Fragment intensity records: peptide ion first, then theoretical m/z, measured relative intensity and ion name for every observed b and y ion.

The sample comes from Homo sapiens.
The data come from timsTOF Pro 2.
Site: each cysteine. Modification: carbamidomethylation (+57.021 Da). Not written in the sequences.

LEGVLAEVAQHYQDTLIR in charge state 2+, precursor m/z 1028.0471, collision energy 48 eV
502.335 [100][y4]  399.224 [77][b4]  1244.638 [76][y10]
1173.601 [52][y9]  882.493 [48][b9]  583.345 [48][b6]
1045.542 [47][y8]  300.155 [46][b3]  908.484 [44][y7]
401.287 [42][y3]  617.362 [38][y5]  712.388 [34][b7]
745.420 [34][y6]  1147.611 [34][b11]  243.134 [31][b2]
811.456 [31][b8]  1010.552 [29][b10]  512.308 [27][b5]
288.203 [27][y2]  1310.674 [24][b12]  1553.759 [23][b14]
1656.870 [23][y14]  1472.749 [18][y12]  1343.707 [15][y11]
1543.786 [11][y13]  1654.807 [10][b15]  1438.733 [5][b13]

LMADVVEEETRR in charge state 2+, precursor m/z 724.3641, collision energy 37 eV
316.169 [100][b3]  690.353 [90][y5]  1132.559 [79][y9]
432.268 [74][y3]  431.196 [66][b4]  561.310 [45][y4]
530.264 [40][b5]  1203.596 [34][y10]  758.375 [18][b7]
918.464 [18][y7]  1273.609 [18][b11]

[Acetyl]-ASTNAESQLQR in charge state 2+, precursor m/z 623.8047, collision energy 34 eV
631.352 [100][y5]  416.262 [92][y3]  760.395 [83][y6]
544.320 [71][y4]  831.432 [71][y7]  945.475 [41][y8]
1133.555 [39][y10]  487.215 [31][b5]  416.178 [20][b4]
303.178 [15][y2]

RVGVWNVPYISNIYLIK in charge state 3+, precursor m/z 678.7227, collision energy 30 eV
712.389 [100][b6]  412.267 [96][b4]  1223.703 [58][y10]
612.355 [53][y10²⁺]  598.346 [52][b5]  536.344 [47][y4]
313.198 [44][b3]  454.759 [39][b8²⁺]  811.457 [35][b7]
850.503 [31][y7]  406.232 [23][b7²⁺]  1184.657 [23][b10]
373.281 [18][y3]  636.348 [18][b11²⁺]  649.428 [18][y5]
763.471 [17][y6]  356.698 [9][b6²⁺]  963.587 [8][y8]
1071.573 [8][b9]  1126.651 [8][y9]  482.297 [8][y8²⁺]

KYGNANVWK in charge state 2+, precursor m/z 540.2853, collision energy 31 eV
333.192 [100][y2]  951.468 [90][y8]  933.458 [58][b8]
546.303 [53][y4]  788.405 [53][y7]  349.187 [43][b3]
432.261 [43][y3]  747.378 [37][b7]  534.267 [26][b5]
617.341 [26][y5]  648.310 [26][b6]  731.383 [26][y6]

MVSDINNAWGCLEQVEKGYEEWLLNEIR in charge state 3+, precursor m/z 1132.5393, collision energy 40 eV
601.314 [100][y9²⁺]  1031.462 [54][b9]  433.175 [48][b4]
318.148 [43][b3]  1018.010 [38][y16²⁺]  1162.520 [28][b20²⁺]
1201.621 [28][y9]  1183.078 [23][y19²⁺]  644.373 [13][y5]
953.489 [13][y15²⁺]  417.246 [12][y3]  546.259 [11][b5]
845.382 [11][b8]  1311.636 [11][y21²⁺]

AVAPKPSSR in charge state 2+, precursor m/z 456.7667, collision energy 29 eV
446.236 [100][y4]  349.183 [54][y3]  671.383 [33][y6]
742.421 [30][y7]  574.331 [10][y5]

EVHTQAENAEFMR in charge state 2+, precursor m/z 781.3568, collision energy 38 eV
366.177 [100][b3]  467.225 [62][b4]  582.270 [35][y4]
306.159 [35][y2]  653.308 [34][y5]  1196.536 [30][y10]
967.430 [30][y8]  595.283 [29][b5]  767.350 [28][y6]
453.228 [28][y3]  896.393 [25][y7]  666.321 [19][b6]
1109.486 [15][b10]  980.443 [14][b9]  1095.489 [9][y9]
1333.595 [7][y11]  1387.595 [4][b12]  909.406 [4][b8]
1256.554 [3][b11]

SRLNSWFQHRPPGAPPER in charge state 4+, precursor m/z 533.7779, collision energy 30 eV
498.267 [100][y4]  621.329 [95][y11²⁺]  488.770 [84][y9²⁺]
694.863 [83][y12²⁺]  471.267 [62][b4]  626.326 [62][y6]
557.299 [60][y10²⁺]  820.431 [58][y8]  723.378 [51][y7]
401.214 [36][y3]  558.299 [29][b5]  866.445 [29][b15²⁺]
744.379 [27][b6]  782.400 [24][b13²⁺]  569.304 [22][y5]
891.447 [22][b7]

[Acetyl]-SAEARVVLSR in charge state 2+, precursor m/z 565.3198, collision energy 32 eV
573.372 [100][y5]  474.303 [38][y4]  262.151 [21][y2]
557.268 [17][b5]  375.235 [17][y3]  656.336 [14][b6]

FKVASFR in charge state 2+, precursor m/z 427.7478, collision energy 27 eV
579.325 [100][y5]  276.171 [42][b2]  707.420 [31][y6]
480.257 [26][y4]  375.239 [13][b3]  322.187 [11][y2]
409.219 [11][y3]

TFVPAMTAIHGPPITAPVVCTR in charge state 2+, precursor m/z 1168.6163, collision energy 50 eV
516.282 [100][b5]  1113.609 [73][y10]  731.387 [70][y6]
647.322 [64][b6]  819.407 [61][b8]  1210.661 [58][y11]
1126.571 [55][b11]  1404.742 [51][y13]  932.491 [49][b9]
1267.683 [46][y12]  535.266 [43][y4]  1069.550 [14][b10]